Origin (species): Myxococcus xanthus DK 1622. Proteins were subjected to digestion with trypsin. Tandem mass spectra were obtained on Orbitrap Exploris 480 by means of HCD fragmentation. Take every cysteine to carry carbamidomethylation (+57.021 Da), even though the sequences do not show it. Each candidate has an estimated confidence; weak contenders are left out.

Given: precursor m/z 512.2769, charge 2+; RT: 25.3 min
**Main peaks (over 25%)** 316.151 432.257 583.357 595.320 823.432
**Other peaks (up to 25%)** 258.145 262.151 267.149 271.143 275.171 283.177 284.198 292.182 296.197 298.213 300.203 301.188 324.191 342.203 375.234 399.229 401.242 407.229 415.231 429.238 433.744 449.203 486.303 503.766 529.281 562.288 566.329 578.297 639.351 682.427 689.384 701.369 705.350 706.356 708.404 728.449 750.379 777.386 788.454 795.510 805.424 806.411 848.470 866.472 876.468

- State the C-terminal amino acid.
  R = arginine.

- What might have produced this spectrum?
  SIDLYGLSR 99%

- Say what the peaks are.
  GLS internal = 258.145; y2 = 262.151; b3 = 316.151; y3 = 375.234; a4 = 401.242; y4-NH3 = 415.231; b4 = 429.238; y4 = 432.257; DLYG internal = 449.203; precursor-NH3++ = 503.766; y5-NH3 = 578.297; y5 = 595.320; y6 = 708.404; y7-H2O = 805.424; y7-NH3 = 806.411; y7 = 823.432
Probable co-eluting peptide: EVLVPPTLR [z=2] - b3 = 342.203; y4 = 486.303; y5 = 583.357; y6 = 682.427; y7 = 795.510